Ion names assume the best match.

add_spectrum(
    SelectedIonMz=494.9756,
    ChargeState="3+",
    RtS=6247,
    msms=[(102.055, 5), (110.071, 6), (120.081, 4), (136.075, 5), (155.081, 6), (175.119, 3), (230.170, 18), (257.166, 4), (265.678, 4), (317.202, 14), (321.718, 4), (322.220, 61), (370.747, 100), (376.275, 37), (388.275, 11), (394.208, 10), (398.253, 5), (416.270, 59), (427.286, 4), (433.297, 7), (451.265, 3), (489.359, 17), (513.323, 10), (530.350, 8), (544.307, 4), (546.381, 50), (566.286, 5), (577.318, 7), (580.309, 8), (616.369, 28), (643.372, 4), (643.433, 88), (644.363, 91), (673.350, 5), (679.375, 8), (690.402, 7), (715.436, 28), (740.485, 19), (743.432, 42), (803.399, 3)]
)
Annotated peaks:
internal-PG	155.081
tag ion	230.170
b1	317.202
y4^2+	322.220
y5^2+	370.747
y1	376.275
a2	388.275
b2	416.270
y2	489.359
b3	513.323
y3	546.381
a4	616.369
y4	643.433
b4	644.363
a5	715.436
y5	740.485
b5	743.432
Candidate peptides: {"[+229.1629]-SVPMVPPGIK[+229.1629]": "confident, 99%"}
Molecular formula: C63[13C]8H121N13[15N]2O16S | Calculated mass: 1481.9046 Da | Error: +0.3 ppm | Matched intensity: 85% | Bond coverage: 9 of 9 | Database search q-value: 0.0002 | Protein: Lumican (LUM, A0ABI7X631) | Measured neutral mass: 1481.905 Da | Order taken from the database: none

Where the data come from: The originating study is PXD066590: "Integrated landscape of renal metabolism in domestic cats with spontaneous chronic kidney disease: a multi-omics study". The sample derives from Felis catus. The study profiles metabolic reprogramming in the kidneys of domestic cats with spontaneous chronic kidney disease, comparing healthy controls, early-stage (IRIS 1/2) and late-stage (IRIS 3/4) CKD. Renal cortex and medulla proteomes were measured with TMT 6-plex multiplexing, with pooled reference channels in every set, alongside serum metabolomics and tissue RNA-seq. Sample conditions: material: kidney medulla. enzyme=trypsin. Which instrument? Orbitrap Fusion Lumos.